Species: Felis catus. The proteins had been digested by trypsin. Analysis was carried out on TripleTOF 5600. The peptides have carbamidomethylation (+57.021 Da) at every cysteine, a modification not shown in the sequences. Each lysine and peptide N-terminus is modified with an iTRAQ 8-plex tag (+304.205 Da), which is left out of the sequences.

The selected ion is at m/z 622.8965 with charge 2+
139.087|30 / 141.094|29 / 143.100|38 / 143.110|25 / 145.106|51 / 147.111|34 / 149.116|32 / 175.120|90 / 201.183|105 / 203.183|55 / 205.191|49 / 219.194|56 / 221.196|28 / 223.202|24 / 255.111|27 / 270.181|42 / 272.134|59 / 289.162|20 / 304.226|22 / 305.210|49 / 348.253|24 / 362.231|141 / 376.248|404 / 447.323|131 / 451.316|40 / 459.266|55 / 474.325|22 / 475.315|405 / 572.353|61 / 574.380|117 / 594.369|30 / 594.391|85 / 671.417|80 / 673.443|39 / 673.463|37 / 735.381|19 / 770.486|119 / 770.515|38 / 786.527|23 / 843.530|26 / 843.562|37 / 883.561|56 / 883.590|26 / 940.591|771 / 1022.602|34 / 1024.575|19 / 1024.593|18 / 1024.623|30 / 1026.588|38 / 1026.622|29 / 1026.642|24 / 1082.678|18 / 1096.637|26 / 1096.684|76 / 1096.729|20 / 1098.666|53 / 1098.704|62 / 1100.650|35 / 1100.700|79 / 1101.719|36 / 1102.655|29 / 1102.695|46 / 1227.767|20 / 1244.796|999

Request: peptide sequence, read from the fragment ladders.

In neutral form, the 2+ precursor at m/z 622.8965 has a mass of 1243.778 Da.

For the y series, read from the C-terminus and start from water plus a proton (19.018):
y1 175.120: +156.102 = R
y2 289.162: +114.042 = N
y4 459.266: +170.104 = tentatively A + V, or G + L/I, order unknown
y5 572.353: +113.087 = L/I
y6 671.417: +99.064 = V
y7 770.486: +99.069 = V
y8 883.561: +113.075 = L/I
From the last y ion to the whole peptide (MH+): 361.22 = G with the terminal +304.21

b series, reading in from the N-terminus, initial value a proton (1.007):
b1 362.231: +361.224 = G with the terminal +304.21
b2 475.315: +113.084 = L/I
b3 574.380: +99.065 = V
b4 673.463: +99.083 = V
b6 843.562: +170.099 = tentatively A + V, or G + L/I, order unknown
From: last b ion; to: whole peptide (MH+ - H2O); difference: 383.21 = a gap that this step does not resolve

From b 843.562, y 459.266 and the neutral mass: 57.04 = G
From b 843.562, y 289.162 and the neutral mass: 113.07 = L/I

GIVVLGINR, calculated mass 1243.792 Da, is the peptide that was matched. The masses do not tell L from I, so that choice is not read from the ladders.

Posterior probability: 0.90
Peak identities:
ion	m/z
y1	175.120
y2	289.162
y4	459.266
y5	572.353
y6	671.417
y7	770.486
y8	883.561
b1	362.231
b2	475.315
b3	574.380
b4	673.463
b5	786.527
b6	843.562
y2-NH3	272.134
a2	447.323
precursor	1244.796
internal VLG	270.181
whole tag	305.210